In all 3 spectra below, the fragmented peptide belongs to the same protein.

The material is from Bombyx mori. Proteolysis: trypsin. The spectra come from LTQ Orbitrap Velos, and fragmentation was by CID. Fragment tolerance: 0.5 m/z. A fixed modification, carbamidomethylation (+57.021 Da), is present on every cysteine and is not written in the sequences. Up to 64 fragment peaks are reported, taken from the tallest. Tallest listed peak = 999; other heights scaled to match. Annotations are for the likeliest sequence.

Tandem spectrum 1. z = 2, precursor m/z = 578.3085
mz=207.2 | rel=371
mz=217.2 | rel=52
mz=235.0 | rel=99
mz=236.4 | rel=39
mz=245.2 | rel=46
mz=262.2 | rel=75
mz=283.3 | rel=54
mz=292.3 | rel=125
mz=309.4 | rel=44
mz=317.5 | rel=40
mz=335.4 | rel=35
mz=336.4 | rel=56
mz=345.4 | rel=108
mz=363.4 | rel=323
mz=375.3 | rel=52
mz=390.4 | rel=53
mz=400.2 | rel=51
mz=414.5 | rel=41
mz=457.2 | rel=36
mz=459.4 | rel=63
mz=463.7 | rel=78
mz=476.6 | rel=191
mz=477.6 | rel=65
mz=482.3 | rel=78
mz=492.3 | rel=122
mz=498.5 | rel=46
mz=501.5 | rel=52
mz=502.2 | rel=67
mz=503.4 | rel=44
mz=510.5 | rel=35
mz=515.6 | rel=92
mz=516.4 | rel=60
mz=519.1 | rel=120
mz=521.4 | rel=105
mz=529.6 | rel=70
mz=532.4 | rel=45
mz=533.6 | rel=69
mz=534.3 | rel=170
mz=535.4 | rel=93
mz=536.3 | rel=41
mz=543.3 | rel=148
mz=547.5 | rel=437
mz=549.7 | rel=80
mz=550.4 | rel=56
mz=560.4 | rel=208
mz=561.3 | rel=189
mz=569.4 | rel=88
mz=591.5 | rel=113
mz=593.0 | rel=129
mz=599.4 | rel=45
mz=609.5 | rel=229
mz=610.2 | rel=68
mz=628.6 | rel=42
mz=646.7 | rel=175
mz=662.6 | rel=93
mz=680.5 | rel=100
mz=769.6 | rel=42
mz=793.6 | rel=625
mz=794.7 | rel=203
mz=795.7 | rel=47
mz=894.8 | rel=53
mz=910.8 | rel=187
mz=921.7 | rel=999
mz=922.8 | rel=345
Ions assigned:
262.2	y2
375.3	y3
476.6	y4
547.5	y5
793.6	y7
921.7	y9
292.3	b3
363.4	b4
510.5	b5
609.5	b6
680.5	b7
894.8	b9
245.2	y2-NH3
459.4	y4-NH3
628.6	y6-H2O
217.2	b2-H2O
345.4	b4-H2O
492.3	b5-H2O
591.5	b6-H2O
207.2	a2
335.4	a4
569.4	precursor-H2O++
477.6	y4 13C
794.7	y7 13C
922.8	y9 13C
ID: SFGAFVATLDK, 0.99

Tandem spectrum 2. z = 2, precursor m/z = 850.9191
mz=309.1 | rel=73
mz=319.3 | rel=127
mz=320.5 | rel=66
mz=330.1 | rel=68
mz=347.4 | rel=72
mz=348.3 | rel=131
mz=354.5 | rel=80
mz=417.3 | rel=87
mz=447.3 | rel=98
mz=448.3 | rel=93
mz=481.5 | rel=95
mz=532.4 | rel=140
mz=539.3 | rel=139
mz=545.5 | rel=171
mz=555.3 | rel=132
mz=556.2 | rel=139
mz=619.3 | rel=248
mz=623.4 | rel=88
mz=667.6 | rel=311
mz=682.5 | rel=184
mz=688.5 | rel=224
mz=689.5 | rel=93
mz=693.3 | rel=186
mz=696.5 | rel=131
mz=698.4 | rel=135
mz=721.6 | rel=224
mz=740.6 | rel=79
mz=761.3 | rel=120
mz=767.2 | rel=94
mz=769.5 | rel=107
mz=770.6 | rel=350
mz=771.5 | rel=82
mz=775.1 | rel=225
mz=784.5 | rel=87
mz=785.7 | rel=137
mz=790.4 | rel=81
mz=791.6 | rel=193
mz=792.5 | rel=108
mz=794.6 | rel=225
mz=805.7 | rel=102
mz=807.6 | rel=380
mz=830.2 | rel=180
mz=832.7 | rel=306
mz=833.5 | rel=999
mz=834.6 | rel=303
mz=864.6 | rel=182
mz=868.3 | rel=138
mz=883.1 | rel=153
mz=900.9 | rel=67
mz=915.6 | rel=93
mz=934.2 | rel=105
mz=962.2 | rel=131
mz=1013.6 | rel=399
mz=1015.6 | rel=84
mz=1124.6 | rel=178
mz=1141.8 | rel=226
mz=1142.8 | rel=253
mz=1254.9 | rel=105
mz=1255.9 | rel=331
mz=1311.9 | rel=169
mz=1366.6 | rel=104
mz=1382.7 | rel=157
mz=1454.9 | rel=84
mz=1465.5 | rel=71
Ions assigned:
319.3	y3
682.5	y6
769.5	y7
1013.6	y9
1141.8	y10
1254.9	y11
1454.9	y13
785.7	y14++
348.3	b3
447.3	b4
688.5	b6
1311.9	b11
1382.7	b12
864.6	y8-H2O
330.1	b3-H2O
915.6	b8-NH3
532.4	a5
689.5	b6 13C
ID: MDTVLQMLSEYAATK, 0.99

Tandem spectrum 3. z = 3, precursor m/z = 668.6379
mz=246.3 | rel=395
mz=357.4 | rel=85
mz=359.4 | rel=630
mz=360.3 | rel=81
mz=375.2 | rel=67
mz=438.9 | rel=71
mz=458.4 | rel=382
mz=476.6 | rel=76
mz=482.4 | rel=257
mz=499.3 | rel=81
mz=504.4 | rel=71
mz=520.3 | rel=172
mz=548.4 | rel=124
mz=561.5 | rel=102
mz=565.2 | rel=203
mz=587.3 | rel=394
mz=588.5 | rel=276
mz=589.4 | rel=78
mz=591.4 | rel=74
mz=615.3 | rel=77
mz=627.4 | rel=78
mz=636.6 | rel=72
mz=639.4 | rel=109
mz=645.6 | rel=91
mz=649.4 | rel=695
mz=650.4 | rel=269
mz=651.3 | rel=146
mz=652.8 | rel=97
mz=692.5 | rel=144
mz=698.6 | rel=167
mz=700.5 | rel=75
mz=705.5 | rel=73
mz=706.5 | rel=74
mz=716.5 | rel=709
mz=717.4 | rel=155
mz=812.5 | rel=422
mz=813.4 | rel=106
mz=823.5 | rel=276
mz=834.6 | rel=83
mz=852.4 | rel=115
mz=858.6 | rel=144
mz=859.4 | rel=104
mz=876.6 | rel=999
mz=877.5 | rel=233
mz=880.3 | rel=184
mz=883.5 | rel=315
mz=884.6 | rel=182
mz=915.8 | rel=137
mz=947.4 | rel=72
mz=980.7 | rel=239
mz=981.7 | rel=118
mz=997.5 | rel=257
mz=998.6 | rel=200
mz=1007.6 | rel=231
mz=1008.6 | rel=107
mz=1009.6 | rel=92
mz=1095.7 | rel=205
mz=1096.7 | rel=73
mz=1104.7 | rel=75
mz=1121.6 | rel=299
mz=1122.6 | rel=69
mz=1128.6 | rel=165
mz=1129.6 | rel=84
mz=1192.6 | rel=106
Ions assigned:
246.3	y2
359.4	y3
458.4	y4
587.3	y5
716.5	y6
438.9	y7++
1007.6	y8
504.4	y8++
1121.6	y9
561.5	y9++
1192.6	y10
520.3	b5
649.4	b6
812.5	b7
883.5	b8
997.5	b9
499.3	b9++
1128.6	b10
565.2	b10++
823.5	b14++
880.3	b15++
915.8	b16++
858.6	y7-H2O
1104.7	y9-NH3
700.5	b12-H2O++
876.6	y7 or y15++
360.3	y3 13C
650.4	b6 13C
717.4	y6 13C
813.4	b7 13C
884.6	b8 13C
998.6	b9 13C
1008.6	y8 13C
1122.6	y9 13C
1129.6	b10 13C
ID: HDGPIEYANMCEEVIAR, 0.99

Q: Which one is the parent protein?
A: Piwi-like protein Siwi (Siwi, A8D8P8).

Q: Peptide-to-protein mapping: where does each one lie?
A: MDTVLQMLSEYAATK (315-329), HDGPIEYANMCEEVIAR (573-589), SFGAFVATLDK (681-691).

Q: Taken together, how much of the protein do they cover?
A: 43 of 899 residues, which is 5%.